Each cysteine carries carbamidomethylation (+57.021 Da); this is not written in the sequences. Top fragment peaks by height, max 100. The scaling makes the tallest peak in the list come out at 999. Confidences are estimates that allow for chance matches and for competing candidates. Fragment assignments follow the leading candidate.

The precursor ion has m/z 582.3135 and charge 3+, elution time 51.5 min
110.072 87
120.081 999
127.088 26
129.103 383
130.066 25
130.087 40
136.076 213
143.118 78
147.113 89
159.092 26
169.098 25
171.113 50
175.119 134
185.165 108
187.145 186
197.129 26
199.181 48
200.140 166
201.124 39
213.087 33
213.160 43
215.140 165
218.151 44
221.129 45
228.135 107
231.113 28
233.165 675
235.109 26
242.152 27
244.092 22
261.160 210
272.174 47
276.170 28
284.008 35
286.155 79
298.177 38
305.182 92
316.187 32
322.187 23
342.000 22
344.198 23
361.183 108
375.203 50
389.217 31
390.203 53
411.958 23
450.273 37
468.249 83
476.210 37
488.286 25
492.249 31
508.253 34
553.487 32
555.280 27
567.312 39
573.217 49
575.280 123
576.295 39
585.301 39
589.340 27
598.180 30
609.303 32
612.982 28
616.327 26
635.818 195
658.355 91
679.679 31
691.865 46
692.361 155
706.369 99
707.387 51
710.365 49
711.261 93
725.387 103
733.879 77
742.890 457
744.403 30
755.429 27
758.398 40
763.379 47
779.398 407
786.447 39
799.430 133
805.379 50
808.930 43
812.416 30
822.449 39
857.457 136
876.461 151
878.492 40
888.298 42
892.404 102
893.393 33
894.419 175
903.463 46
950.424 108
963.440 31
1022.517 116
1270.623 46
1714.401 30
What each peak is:
147.11	y1
218.15	y2
305.18	y3
468.25	y4
567.31	y5
779.40	y7
390.20	y7^2
894.42	y8
1022.52	y9
585.30	y10^2
1270.62	y11
635.82	y11^2
692.36	y12^2
742.89	y13^2
799.43	y14^2
261.16	b2
129.10	y1-H2O
130.09	y1-NH3
200.14	y2-H2O
201.12	y2-NH3
576.30	y10-H2O^2
733.88	y13-H2O^2
344.20	b3-H2O
233.17	a2
187.15	int IT-CO
197.13	int IT-H2O
213.09	int DP
215.14	int IT
276.17	int FK
298.18	int TLT-H2O
316.19	int TLT
492.25	int TFKD
120.08	Imm-F
136.08	Imm-Y
Hits: {"FITLTFKDPDVYSAK": "99%"}
Molecular formula: C83H125N17O24 | Calculated mass: 1743.9083 Da | Precursor error: +5.9 ppm | Backbone bonds with an ion: 13 of 14 | Precursor neutral mass: 1743.919 Da

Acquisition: The sample originates from Homo sapiens. Enzyme used for proteolysis: trypsin. Precursors were fragmented using HCD.